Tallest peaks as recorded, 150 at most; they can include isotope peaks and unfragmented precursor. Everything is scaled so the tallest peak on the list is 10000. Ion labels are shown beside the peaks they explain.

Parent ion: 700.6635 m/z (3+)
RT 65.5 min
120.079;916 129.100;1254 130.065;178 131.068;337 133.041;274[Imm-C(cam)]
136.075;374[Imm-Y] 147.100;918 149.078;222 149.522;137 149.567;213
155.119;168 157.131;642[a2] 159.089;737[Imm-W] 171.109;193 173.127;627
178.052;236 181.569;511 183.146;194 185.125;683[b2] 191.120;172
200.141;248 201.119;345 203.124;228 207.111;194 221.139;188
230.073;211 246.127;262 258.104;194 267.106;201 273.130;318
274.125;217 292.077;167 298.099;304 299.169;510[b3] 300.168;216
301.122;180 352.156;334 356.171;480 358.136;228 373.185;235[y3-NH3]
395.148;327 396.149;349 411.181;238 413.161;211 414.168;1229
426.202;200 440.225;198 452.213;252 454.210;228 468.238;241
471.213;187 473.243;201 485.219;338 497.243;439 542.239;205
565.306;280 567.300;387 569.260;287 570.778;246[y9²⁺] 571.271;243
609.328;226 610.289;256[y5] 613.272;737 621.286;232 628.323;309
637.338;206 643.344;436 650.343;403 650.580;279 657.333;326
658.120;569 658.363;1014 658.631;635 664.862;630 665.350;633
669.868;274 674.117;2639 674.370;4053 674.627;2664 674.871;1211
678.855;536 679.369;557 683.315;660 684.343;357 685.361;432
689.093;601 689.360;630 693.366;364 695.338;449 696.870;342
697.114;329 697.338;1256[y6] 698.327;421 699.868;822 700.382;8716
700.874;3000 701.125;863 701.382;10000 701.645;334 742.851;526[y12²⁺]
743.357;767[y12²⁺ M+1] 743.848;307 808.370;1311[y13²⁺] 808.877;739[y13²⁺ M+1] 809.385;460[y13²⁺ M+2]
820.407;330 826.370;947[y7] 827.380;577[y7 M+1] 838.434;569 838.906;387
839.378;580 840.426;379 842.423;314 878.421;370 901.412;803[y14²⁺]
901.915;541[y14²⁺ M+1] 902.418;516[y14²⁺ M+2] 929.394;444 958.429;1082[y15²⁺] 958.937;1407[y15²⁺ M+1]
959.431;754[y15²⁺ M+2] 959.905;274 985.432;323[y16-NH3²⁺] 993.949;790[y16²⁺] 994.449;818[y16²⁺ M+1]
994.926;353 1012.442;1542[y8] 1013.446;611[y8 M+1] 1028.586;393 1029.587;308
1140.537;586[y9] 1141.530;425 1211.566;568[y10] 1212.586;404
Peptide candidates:
1) LANWMC[+57.0215]LAKWESGYNTR, 99%
Modifications: carbamidomethylation on C6 | Formula: C93H138N26O26S2 | Calculated mass: 2098.9717 Da | Matched intensity: 23% | Backbone bonds with an ion: 11 of 16 | Protein: Lysozyme C (LYZ, P61626) | Taxon: Homo sapiens

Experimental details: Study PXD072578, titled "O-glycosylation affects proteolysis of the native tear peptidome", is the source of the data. Organism of origin: Homo sapiens. Recorded for this sample: material: tear fluid; extract: endogenous peptides (10 kDa filtrate). Proteolytic digestion was not part of the sample preparation. Instrument: Orbitrap Eclipse (fragmentation by HCD).